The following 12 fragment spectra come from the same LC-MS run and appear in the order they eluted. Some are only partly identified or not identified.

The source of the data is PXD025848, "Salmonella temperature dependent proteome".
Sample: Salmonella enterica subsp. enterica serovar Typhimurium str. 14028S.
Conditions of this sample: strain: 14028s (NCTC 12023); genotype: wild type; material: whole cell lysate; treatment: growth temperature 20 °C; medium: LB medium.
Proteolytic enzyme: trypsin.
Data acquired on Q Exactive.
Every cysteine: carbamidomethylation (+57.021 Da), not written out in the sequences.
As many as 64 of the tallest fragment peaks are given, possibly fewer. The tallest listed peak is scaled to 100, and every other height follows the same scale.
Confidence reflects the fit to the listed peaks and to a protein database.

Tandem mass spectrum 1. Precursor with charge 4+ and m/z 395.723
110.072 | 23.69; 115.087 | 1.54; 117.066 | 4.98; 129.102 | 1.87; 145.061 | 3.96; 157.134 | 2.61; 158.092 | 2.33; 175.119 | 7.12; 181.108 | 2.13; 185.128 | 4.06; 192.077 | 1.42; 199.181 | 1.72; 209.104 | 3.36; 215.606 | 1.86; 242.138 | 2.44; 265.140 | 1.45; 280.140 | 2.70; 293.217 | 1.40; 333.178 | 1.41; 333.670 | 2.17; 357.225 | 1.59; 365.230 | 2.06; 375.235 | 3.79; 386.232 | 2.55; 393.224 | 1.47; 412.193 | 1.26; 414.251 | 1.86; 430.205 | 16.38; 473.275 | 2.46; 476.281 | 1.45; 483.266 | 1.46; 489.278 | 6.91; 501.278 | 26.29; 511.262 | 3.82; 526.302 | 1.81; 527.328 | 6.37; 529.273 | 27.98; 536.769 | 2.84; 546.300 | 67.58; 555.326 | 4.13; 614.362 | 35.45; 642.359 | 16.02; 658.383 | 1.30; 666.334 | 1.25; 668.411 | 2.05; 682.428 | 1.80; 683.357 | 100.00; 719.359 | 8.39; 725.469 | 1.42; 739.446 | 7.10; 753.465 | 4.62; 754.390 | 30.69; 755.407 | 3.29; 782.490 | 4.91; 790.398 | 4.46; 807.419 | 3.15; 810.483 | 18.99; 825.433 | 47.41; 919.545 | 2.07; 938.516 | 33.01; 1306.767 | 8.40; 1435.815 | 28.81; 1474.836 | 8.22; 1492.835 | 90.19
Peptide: SGERVIIAAHGNSLR
Certainty: 99%
Ions assigned: y1 175.119, y3 375.235, y4 489.278, y5 546.300, y6 683.357, y7 754.390, y8 825.433, y9 938.516, y10 2+ 526.302, y12 1306.767, y13 1435.815, y14 1492.835, b2 145.061, b4 430.205, b4 2+ 215.606, b5 529.273, b5 2+ 265.140, b6 642.359, y1-NH3 158.092, y3-H2O 357.225, y6-NH3 666.334, y6-H2O 2+ 333.178, y6-NH3 2+ 333.670, y8-H2O 807.419, y14-H2O 1474.836, b4-H2O 412.193, b5-H2O 511.262, a2 117.066, a5 501.278, a6 614.362, internal IA-CO 157.134, internal AH-CO 181.108, internal IA 185.128, internal AH 209.104, internal AAH 280.140, internal IAAH 393.224, imm H 110.072

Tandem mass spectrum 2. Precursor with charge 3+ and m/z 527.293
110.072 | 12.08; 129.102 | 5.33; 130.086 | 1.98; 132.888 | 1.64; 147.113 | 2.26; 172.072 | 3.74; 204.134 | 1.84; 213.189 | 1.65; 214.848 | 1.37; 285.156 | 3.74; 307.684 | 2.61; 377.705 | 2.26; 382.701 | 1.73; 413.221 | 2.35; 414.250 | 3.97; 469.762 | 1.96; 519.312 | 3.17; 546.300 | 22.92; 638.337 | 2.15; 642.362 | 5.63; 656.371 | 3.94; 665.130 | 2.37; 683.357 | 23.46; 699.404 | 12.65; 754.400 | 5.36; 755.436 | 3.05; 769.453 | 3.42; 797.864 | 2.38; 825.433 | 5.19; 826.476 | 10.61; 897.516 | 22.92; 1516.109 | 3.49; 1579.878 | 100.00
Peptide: SGERVIIAAHGNSLR
Certainty: 90%
Ions assigned: y5 546.300, y6 683.357, y7 754.400, y7 2+ 377.705, y8 825.433, y8 2+ 413.221, y9 2+ 469.762, b6 642.362, b7 755.436, b8 826.476, b9 897.516, b13-NH3 2+ 638.337, internal GN 172.072, imm H 110.072

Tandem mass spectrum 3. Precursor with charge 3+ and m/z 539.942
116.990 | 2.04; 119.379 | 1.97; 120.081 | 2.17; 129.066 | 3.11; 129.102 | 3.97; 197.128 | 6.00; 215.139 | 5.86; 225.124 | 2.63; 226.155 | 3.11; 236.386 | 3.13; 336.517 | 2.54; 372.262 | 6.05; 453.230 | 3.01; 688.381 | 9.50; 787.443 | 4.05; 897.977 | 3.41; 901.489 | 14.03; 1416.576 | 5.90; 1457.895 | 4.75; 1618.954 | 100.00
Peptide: ELGGTCVNVGCVPKK
Certainty: 90%
Ions assigned: y3 372.262, y6 688.381, y7 787.443, y8 901.489, y1-H2O 129.102, b2-H2O 225.124, a2 215.139

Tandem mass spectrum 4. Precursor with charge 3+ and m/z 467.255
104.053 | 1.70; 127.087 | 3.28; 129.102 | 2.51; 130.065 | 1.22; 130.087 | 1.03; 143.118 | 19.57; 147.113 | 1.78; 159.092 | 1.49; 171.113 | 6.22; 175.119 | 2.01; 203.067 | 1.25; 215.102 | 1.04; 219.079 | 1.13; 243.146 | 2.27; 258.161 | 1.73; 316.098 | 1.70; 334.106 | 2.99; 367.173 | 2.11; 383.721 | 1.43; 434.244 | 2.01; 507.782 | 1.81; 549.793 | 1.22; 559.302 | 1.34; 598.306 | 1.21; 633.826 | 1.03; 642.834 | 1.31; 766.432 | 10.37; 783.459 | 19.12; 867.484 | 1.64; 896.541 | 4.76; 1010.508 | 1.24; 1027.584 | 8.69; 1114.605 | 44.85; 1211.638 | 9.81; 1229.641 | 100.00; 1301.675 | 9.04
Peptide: AVDSMIPIGRGQR
Certainty: 99%
Ions assigned: y1 175.119, y7 783.459, y8 896.541, y9 1027.584, y10 1114.605, y11 1229.641, b2 171.113, y7-NH3 766.432, y7-NH3 2+ 383.721, y11-H2O 1211.638, a2 143.118, internal DS 203.067, internal VD 215.102, internal SM 219.079, internal DSM-H2O 316.098, internal DSM 334.106, imm M 104.053

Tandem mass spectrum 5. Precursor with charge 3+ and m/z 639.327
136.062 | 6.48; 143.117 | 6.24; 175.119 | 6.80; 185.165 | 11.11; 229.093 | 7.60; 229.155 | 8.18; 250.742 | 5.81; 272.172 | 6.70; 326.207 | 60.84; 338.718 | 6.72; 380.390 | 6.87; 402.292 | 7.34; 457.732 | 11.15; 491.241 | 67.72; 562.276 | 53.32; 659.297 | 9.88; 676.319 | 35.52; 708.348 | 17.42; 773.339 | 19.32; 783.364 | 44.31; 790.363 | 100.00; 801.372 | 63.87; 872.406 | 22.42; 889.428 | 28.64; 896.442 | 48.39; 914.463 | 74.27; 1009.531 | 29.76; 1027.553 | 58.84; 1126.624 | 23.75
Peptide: ETEGRIDILVNNAGVCR
Certainty: 99%
Ions assigned: y1 175.119, y4 491.241, y5 562.276, y6 676.319, y7 790.363, y8 889.428, b7 801.372, b8 914.463, b8 2+ 457.732, b9 1027.553, b10 1126.624, y6-NH3 659.297, y7-NH3 773.339, y8-NH3 872.406, b7-H2O 783.364, b8-H2O 896.442, b9-H2O 1009.531, internal NN 229.093

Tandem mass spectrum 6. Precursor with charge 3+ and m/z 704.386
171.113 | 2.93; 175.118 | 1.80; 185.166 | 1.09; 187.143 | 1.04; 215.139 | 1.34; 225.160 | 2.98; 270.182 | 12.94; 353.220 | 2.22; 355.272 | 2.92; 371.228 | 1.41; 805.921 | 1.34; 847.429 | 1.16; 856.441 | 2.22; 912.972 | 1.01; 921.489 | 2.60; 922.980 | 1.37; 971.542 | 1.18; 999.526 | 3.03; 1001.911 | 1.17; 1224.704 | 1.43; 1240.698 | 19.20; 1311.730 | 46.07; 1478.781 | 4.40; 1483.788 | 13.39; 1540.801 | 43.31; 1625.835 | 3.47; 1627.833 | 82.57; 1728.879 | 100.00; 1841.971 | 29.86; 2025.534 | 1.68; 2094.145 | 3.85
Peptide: IGVLTSGGDAPGMNAAIRGVVR
Certainty: 90%
Ions assigned: y1 175.118, y12 1240.698, y13 1311.730, y15 1483.788, y16 1540.801, y17 1627.833, y18 1728.879, y19 1841.971, y19 2+ 921.489, y21 2+ 999.526, b2 171.113, b3 270.182, y18-NH3 2+ 856.441, y19-NH3 2+ 912.972, internal LT-CO 187.143, internal LT 215.139, internal GVLT 371.228

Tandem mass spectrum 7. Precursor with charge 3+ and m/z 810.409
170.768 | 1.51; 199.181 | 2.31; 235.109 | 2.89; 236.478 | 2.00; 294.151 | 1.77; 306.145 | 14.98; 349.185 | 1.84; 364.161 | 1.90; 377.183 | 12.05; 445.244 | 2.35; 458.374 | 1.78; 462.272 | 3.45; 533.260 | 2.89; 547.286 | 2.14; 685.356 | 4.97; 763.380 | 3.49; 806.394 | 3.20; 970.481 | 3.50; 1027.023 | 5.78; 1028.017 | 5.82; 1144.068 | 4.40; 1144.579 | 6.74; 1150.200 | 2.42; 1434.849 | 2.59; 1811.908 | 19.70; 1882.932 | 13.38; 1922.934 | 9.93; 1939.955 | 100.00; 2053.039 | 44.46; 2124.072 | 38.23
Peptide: AAYALGASLGRYMENSLKEQEK
Certainty: 90%
Ions assigned: y4 533.260, y13 2+ 806.394, y15 1811.908, y16 1882.932, y17 1939.955, y17 2+ 970.481, y18 2053.039, y18 2+ 1027.023, y19 2124.072, y20 2+ 1144.068, b3 306.145, b4 377.183, b6 547.286, y17-NH3 1922.934, a4 349.185, internal AY 235.109, y20 2+ isotope 1144.579

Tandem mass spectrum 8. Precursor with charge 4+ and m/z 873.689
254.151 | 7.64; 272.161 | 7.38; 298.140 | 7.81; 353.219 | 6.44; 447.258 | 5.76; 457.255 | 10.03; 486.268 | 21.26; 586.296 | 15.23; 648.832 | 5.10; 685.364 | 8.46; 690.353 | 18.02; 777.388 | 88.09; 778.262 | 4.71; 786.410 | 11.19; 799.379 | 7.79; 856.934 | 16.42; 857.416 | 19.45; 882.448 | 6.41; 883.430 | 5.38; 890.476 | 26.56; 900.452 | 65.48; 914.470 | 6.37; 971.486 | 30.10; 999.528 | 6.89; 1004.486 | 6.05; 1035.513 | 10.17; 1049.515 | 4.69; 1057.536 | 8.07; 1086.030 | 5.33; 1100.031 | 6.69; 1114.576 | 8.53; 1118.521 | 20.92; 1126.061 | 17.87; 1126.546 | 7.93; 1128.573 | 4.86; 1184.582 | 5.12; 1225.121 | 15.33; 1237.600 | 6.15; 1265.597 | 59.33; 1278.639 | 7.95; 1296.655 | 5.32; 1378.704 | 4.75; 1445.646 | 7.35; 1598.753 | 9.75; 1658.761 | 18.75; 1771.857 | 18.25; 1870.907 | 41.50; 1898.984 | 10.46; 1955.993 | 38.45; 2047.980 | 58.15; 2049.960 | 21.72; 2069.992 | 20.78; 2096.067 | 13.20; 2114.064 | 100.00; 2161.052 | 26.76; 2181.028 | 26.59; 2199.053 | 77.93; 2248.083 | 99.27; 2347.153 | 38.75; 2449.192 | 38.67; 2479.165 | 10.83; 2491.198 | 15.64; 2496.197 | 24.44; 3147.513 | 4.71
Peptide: NRELSAEGFNFIGTGVSGGEEGALKGPSIMPGGQK
Certainty: 90%
Ions assigned: y5 486.268, y9 914.470, y10 971.486, y18 2+ 856.934, y19 2+ 900.452, y20 1898.984, y21 1955.993, y23 2114.064, y23 2+ 1057.536, y34 3+ 1126.546, b8 857.416, b9 1004.486, b10 1118.521, b11 1265.597, y23-H2O 2096.067, a11 1237.600, internal LSA-H2O 254.151, internal LSA 272.161
Likely co-fragmented peptide: QDRICLFTLSDDGHLVAQEPAEVNTVEGAGPR (4+), giving y5 457.255, y6 586.296, y7 685.364, y8 786.410, y10 999.528, y11 1128.573, y13 1296.655, b14 1658.761, b15 1771.857, b16 1870.907, b19 2199.053, b22 2496.197

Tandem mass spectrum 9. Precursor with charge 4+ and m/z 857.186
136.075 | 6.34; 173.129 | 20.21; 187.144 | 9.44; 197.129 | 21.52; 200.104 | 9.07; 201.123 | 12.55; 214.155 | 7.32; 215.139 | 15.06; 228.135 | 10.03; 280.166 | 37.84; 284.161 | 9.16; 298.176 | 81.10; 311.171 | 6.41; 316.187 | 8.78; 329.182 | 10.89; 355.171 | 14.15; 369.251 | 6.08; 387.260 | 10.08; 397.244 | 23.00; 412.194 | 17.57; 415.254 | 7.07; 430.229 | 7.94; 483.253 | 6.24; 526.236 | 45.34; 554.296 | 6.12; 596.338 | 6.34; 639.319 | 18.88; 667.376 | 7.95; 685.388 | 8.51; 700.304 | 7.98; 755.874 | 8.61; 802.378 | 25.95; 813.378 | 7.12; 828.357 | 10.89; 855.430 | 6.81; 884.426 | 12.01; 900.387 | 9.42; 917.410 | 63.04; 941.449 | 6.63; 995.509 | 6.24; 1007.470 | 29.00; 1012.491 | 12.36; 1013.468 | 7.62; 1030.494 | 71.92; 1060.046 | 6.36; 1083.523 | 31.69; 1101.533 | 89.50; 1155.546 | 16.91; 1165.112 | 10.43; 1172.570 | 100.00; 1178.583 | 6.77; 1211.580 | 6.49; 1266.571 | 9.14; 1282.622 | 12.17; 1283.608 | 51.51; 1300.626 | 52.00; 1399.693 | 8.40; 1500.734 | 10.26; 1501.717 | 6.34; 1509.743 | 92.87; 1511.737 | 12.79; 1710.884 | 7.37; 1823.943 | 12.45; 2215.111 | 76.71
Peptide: KTAEDYLGEPVTEAVITVPAYFNDAQRQATK
Certainty: 60%
Ions assigned: y10 1178.583, y13 1509.743, y15 2+ 855.430, b4 430.229, b9 1007.470, b3-NH3 284.161, imm Y 136.075
Likely co-fragmented peptide: ITTVQAAIDYINGHQA (2+), giving b2 215.139, b3 316.187, y3 355.171, y4 412.194, b4 415.254, y5 526.236, y6 639.319, b7 685.388, y7 802.378, y8 917.410, y9 1030.494, y10 1101.533, y11 1172.570, y12 1300.626, y13 1399.693, y14 1500.734

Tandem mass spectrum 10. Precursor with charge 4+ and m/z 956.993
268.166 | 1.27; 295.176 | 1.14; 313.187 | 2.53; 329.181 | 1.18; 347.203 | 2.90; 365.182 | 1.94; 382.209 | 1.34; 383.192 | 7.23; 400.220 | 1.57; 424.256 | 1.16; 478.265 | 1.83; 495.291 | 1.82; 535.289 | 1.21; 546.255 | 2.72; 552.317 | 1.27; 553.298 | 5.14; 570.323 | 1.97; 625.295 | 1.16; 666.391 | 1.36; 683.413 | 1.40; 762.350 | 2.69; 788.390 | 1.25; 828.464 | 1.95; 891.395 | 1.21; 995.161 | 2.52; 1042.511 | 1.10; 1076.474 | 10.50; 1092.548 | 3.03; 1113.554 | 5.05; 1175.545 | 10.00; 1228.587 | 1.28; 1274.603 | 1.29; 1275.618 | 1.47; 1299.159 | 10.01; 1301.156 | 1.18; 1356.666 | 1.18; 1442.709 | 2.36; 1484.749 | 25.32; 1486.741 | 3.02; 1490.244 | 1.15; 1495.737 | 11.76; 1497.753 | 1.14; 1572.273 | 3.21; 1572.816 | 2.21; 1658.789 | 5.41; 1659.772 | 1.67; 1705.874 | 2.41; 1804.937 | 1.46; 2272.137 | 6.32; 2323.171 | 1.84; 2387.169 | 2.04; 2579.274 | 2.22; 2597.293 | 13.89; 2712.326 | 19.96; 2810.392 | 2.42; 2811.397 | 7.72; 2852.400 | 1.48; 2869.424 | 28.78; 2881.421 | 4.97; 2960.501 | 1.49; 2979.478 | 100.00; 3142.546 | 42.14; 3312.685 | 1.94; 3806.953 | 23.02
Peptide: QIASLGIYPAVDPLDSTSRQLDPLVVGQEHYDTAR
Certainty: 99%
Ions assigned: y3 347.203, y5 625.295, y6 762.350, y7 891.395, y9 1076.474, y10 1175.545, y11 1274.603, y13 1484.749, y20 2272.137, y21 2387.169, y23 2597.293, y23 2+ 1299.159, y24 2712.326, y24 2+ 1356.666, y25 2811.397, y27 2979.478, y27 2+ 1490.244, y28 3142.546, b3 313.187, b4 400.220, b6 570.323, b7 683.413, y23-H2O 2579.274, b3-H2O 295.176, b4-H2O 382.209, b4-NH3 383.192, b5-H2O 495.291, b6-H2O 552.317, b6-NH3 553.298, b8-H2O 828.464, internal PAV 268.166, internal ASLG 329.181

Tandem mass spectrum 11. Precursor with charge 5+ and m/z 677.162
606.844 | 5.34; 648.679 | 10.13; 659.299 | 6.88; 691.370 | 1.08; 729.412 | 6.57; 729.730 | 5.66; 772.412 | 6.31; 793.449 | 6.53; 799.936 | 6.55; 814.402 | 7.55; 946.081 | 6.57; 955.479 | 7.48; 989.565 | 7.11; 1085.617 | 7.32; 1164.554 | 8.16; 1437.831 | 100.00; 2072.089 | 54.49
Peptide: GEEVDRIVGLEIGADDYIPKPFNPRELLAR
Certainty: 60%
Ions assigned: y10 2+ 606.844, y12 1437.831, y16 3+ 648.679, y18 2072.089, y18 3+ 691.370, b9 955.479

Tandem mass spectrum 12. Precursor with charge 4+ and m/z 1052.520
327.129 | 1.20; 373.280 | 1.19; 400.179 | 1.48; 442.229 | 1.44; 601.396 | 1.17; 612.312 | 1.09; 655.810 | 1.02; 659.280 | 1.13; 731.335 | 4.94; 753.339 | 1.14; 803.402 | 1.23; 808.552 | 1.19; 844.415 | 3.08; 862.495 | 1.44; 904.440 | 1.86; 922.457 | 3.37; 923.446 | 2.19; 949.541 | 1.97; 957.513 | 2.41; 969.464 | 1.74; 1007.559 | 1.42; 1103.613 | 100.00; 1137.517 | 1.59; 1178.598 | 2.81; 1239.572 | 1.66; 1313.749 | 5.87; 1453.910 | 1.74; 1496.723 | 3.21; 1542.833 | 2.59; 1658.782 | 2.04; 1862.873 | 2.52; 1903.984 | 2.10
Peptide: SGTLTYEAVKQTTDYGFGQSTCVGIGGDPIPGSNFIDILK
Certainty: 90%
Ions assigned: y3 373.280, y5 601.396, y7 862.495, y8 949.541, y10 1103.613, y12 1313.749, y15 1542.833, b9 922.457, b11 1178.598, b15 1658.782, b17 1862.873, b5-H2O 442.229, b9-H2O 904.440, b17-NH3 2+ 923.446, b23-NH3 2+ 1239.572, internal GGDP 327.129